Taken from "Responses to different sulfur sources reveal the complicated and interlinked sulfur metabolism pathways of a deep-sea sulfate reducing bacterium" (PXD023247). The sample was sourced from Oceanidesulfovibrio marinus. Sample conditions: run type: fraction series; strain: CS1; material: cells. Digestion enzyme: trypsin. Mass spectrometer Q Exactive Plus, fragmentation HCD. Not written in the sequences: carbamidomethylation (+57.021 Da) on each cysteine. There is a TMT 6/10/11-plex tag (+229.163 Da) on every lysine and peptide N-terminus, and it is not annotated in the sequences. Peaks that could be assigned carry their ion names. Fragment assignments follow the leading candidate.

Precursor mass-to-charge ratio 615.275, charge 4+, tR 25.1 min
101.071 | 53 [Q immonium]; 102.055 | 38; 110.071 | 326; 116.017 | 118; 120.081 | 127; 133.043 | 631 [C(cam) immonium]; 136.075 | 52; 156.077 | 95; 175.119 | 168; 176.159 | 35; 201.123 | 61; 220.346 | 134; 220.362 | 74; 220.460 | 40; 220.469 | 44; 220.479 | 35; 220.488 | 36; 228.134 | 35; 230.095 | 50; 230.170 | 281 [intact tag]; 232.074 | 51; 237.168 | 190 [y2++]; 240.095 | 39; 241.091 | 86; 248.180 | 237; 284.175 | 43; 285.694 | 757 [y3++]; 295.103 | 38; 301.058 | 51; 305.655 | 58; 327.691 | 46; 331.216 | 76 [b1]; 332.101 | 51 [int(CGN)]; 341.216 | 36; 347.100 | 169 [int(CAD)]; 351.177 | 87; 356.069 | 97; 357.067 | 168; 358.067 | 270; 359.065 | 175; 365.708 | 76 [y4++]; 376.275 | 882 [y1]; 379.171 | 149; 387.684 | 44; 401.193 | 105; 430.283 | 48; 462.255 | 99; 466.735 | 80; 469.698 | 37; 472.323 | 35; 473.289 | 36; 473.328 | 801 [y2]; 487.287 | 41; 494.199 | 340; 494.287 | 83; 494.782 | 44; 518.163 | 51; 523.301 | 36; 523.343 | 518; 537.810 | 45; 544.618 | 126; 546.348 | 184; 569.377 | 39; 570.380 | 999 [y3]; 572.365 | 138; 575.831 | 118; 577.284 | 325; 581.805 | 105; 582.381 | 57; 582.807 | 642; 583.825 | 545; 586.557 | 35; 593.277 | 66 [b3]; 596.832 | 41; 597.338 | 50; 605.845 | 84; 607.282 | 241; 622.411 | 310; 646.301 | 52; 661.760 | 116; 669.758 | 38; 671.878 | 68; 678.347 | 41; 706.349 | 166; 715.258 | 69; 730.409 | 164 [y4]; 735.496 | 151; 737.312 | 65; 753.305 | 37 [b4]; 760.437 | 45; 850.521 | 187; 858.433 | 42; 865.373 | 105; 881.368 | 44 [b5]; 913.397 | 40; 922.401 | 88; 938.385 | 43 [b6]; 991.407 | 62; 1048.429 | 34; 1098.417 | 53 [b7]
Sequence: TM[+15.9949]DCQGCGNCADICPPK (prob. 0.99)
PTMs: oxidation on M2 | Chemical formula: C91[13C]8H162N26[15N]2O34S5 | Cleavages seen: 10 of 16 | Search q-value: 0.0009 | Protein's organism: Oceanidesulfovibrio marinus | Order not shown by the fragments: M2-D3, G8-I13